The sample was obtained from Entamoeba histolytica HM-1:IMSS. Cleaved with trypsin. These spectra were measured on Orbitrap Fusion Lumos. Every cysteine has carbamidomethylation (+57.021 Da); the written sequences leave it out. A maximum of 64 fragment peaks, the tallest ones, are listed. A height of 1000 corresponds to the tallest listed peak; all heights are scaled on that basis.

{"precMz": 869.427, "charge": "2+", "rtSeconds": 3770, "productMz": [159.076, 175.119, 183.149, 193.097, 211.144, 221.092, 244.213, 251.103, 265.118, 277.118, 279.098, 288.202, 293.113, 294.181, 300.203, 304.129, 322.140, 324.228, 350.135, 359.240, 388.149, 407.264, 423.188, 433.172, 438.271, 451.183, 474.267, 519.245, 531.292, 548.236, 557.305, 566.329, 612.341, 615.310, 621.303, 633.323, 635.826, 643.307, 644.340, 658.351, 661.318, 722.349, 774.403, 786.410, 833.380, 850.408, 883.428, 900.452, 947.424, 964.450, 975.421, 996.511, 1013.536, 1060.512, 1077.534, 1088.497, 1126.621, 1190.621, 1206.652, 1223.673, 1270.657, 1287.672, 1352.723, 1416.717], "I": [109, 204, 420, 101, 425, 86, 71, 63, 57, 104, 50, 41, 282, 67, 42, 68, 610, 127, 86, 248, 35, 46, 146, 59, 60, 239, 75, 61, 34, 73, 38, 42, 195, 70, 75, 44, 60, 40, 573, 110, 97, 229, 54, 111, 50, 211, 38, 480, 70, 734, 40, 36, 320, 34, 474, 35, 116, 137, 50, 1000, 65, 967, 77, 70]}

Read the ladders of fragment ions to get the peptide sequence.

The precursor has m/z 869.427 and charge 2+, which gives a neutral mass of 1736.839 Da.

y series, C-terminal end first, starting from the mass of water plus a proton (19.018):
y1 175.119: +156.101 = R
y2 288.202: +113.083 = L/I
y3 359.240: +71.038 = A
y4 474.267: +115.027 = D
y5 621.303: +147.036 = M(+15.99)
y6 722.349: +101.046 = T
y7 850.408: +128.059 = Q
y8 964.450: +114.042 = N
y9 1077.534: +113.084 = L/I
y10 1190.621: +113.087 = L/I
y11 1287.672: +97.051 = P
y12 1416.717: +129.045 = E
The gap from the last y ion to the whole peptide (MH+) is 321.13, which corresponds to a gap, not read here

b series, N-terminal residue first, counted from a proton (1.007):
b2 159.076: +158.069 = a gap that fits A + S, or G + T (order open)
b3 322.140: +163.064 = Y
b4 451.183: +129.043 = E
b5 548.236: +97.053 = P
b6 661.318: +113.082 = L/I
b7 774.403: +113.085 = L/I

Partial sequence: (158.069 Da)YEPLLNQTM(ox)DALR. L = Leu or Ile.

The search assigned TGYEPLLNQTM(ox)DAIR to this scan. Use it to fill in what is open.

TG accounts for the 158.069 gap (calc. 158.069).
Whole peptide: calculated 1736.840 Da, measured 1736.839.

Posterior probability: 99%
Ions assigned: 175.119 [y1], 288.202 [y2], 359.240 [y3], 474.267 [y4], 621.303 [y5], 722.349 [y6], 850.408 [y7], 964.450 [y8], 1077.534 [y9], 1190.621 [y10], 1287.672 [y11], 644.340 [y11 2+], 1416.717 [y12], 159.076 [b2], 322.140 [b3], 451.183 [b4], 548.236 [b5], 661.318 [b6], 774.403 [b7], 557.305 [y5-CH4SO], 658.351 [y6-CH4SO], 786.410 [y7-CH4SO], 833.380 [y7-NH3], 900.452 [y8-CH4SO], 947.424 [y8-NH3], 1013.536 [y9-CH4SO], 1060.512 [y9-NH3], 1126.621 [y10-CH4SO], 1223.673 [y11-CH4SO], 612.341 [y11-CH4SO 2+], 635.826 [y11-NH3 2+], 1352.723 [y12-CH4SO], 304.129 [b3-H2O], 433.172 [b4-H2O], 643.307 [b6-H2O], 423.188 [a4], 633.323 [a6], 183.149 [internal PL-CO], 193.097 [internal GY-CO], 211.144 [internal PL], 221.092 [internal GY], 265.118 [internal YE-CO], 293.113 [internal YE], 324.228 [internal PLL], 350.135 [internal GYE], 438.271 [internal PLLN], 566.329 [internal PLLNQ]